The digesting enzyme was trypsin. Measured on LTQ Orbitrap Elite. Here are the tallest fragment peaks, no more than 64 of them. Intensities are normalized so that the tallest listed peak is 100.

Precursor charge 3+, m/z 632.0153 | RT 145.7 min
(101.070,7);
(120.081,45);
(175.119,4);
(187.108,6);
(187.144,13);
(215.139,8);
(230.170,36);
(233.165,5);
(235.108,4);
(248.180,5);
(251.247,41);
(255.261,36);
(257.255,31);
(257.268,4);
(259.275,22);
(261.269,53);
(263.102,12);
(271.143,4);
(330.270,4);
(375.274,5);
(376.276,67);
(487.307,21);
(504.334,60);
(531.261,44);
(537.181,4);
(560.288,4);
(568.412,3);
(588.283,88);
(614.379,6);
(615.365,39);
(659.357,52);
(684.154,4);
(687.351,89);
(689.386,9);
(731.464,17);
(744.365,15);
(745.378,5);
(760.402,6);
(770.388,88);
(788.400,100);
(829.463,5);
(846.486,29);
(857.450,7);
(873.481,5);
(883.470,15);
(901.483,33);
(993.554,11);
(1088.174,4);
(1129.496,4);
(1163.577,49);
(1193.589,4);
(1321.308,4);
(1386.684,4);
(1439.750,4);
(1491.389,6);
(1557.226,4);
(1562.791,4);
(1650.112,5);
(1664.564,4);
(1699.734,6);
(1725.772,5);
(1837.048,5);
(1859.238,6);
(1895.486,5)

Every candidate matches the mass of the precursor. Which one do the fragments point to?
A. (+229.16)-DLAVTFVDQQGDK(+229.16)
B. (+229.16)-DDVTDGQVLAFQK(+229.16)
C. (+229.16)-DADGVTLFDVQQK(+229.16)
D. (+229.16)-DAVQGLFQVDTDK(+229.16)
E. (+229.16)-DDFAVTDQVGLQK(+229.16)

The answer is (+229.16)-DADGVTLFDVQQK(+229.16), option C. Matches among the b and y ions: 1 for A, 2 for B, 11 for C, 1 for D and 2 for E.

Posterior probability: 0.99
Identified fragments: 101.070: imm Q; 120.081: imm F; 187.144: int TL-CO; 215.139: int TL; 230.170: whole tag; 235.108: int FD-CO; 263.102: int FD; 376.276: y1; 487.307: y2-NH3; 504.334: y2; 531.261: b3; 560.288: a4; 588.283: b4; 614.379: y3-H2O; 615.365: y3-NH3; 659.357: a5; 687.351: b5; 731.464: y4; 760.402: a6; 770.388: b6-H2O; 788.400: b6; 829.463: y5-NH3; 846.486: y5; 883.470: b7-H2O; 901.483: b7; 993.554: y6; 1163.577: b9